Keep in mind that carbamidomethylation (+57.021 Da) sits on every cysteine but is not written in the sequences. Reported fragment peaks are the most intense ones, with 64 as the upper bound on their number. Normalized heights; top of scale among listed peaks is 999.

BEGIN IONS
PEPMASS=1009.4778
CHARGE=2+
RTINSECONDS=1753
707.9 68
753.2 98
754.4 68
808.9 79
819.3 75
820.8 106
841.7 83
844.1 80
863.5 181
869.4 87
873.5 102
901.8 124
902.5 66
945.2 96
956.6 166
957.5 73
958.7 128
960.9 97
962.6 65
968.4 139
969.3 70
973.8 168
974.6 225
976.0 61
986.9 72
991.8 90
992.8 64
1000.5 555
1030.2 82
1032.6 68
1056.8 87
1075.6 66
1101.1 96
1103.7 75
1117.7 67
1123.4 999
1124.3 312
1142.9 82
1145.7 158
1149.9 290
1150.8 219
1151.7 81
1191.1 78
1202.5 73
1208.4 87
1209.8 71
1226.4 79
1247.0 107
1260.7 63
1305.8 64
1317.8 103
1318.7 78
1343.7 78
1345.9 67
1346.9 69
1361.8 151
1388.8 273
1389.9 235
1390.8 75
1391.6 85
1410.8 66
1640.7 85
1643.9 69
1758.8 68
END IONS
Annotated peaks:
| m/z | ion |
|---|---|
| 869.4 | y7 |
| 1032.6 | y8 +Y |
| 1145.7 | y9 +L |
| 1247.0 | y10 +T |
| 1361.8 | y11 +D |
| 863.5 | y14^2+ +HNI |
| 945.2 | y15^2+ +Y |
| 873.5 | b7 |
| 1643.9 | b13 |
| 1758.8 | b14 +D |
| 1343.7 | y11-H2O |
| 1260.7 | b10-H2O |
| 1000.5 | precursor-H2O^2+ |
Best hit: EYHNIDTLYEHIDDLK
Match confidence: 99%
Modifications: none
Elemental formula: C90H132N22O31
Precursor error: -0.9 ppm
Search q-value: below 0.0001
From protein: DNA polymerase I (polA, A0ABT5UP84)
Location: 208-223
Residues whose order the peaks leave open: H3-I5, E10-D13, L15-K16

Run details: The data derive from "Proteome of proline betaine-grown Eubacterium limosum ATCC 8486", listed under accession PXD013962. The origin of the sample is Eubacterium limosum. Conditions of this sample: strain: ATCC 8486; material: cells; medium: defined medium with 50 mM proline betaine; treatment: growth substrate proline betaine. Digestion: trypsin. What were the spectra measured on? Orbitrap Fusion. Expect fragment mass errors of up to 0.5 m/z.